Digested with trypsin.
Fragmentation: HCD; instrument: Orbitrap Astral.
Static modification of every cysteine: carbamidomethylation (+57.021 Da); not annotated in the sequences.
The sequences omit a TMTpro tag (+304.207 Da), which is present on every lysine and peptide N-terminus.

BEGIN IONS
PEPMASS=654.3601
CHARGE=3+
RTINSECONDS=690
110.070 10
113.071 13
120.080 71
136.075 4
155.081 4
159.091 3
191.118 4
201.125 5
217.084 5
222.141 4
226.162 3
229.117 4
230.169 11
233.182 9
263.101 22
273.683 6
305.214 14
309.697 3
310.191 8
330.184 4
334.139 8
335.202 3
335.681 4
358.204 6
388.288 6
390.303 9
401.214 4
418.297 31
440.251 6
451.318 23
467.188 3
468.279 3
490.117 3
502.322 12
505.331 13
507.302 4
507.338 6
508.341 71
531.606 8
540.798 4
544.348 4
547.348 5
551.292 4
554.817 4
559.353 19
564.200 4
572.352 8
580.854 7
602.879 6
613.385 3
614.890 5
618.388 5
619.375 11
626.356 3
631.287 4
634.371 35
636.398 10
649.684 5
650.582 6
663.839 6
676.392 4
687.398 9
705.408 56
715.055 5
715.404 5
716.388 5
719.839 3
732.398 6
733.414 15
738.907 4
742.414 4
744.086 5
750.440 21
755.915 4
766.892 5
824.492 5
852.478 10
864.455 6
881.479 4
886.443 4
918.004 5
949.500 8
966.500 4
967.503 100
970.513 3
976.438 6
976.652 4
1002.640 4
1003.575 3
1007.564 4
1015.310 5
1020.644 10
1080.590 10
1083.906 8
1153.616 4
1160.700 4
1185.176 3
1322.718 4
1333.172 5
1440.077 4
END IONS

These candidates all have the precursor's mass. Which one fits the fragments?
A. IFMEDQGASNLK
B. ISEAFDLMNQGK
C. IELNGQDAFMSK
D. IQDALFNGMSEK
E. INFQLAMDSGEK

Which one? B, ISEAFDLMNQGK. Matching the b and y ions to the spectrum gives 3 for A, 13 for B, 5 for C, 3 for D and 3 for E.

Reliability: high, 99%
Identified fragments: y1 451.318 | y1++ 226.162 | y2 508.341 | y3 636.398 | y4 750.440 | y5 881.479 | b1 418.297 | b2 505.331 | b3 634.371 | b4 705.408 | b5 852.478 | b6 967.503 | b7 1080.590 | y3-H2O 618.388 | y3-NH3 619.375 | y3-NH3++ 310.191 | y4-NH3 733.414 | y5-NH3 864.455 | b4-H2O 687.398 | b6-H2O 949.500 | a1 390.303 | int(DL-CO) 201.125 | int(DL) 229.117 | int(FD) 263.101 | int(AFD) 334.139 | F immonium 120.080 | intact tag 305.214